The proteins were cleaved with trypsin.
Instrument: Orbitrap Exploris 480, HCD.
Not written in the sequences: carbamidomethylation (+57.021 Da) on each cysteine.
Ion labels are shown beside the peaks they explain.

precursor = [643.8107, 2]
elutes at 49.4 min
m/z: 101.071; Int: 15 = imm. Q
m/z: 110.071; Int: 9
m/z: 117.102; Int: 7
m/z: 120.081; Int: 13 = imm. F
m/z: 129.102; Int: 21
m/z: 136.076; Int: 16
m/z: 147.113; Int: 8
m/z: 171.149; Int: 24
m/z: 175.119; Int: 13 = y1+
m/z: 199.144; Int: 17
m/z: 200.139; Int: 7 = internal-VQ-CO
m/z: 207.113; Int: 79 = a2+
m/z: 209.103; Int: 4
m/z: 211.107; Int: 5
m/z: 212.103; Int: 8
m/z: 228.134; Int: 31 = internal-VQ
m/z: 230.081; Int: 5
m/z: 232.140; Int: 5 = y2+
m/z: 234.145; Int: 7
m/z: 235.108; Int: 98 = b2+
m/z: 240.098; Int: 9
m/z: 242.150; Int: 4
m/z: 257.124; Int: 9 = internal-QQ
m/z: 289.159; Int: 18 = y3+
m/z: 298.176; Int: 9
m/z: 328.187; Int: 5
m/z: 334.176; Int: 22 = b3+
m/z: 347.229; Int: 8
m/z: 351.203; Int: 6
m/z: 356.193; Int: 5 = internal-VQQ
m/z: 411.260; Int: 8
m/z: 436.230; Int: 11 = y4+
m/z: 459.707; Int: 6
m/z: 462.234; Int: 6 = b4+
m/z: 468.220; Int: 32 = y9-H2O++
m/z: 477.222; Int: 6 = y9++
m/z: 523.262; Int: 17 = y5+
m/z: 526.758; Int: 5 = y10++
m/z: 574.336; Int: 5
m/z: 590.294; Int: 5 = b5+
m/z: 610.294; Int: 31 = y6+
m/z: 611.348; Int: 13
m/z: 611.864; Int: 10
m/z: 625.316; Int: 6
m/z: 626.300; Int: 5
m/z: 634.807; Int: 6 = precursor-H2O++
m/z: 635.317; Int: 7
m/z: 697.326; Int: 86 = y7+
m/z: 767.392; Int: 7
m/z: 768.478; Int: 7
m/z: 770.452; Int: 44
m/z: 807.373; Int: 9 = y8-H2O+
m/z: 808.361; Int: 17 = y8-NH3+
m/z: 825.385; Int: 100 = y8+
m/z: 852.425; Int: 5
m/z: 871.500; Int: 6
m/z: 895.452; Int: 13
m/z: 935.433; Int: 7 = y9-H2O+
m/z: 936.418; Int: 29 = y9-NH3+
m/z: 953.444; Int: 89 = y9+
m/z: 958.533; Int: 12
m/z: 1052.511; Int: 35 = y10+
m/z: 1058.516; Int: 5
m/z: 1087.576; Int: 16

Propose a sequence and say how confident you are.
SFVQQSSSFGGR
Estimated confidence: firm
Alternatives: none close
Likely interfering peptide: VVESTPVATAGVR (2+), giving b2+ 199.14, b3+ 328.19, y8+ 770.45, y9+ 871.50, y10+ 958.53, y11+ 1087.58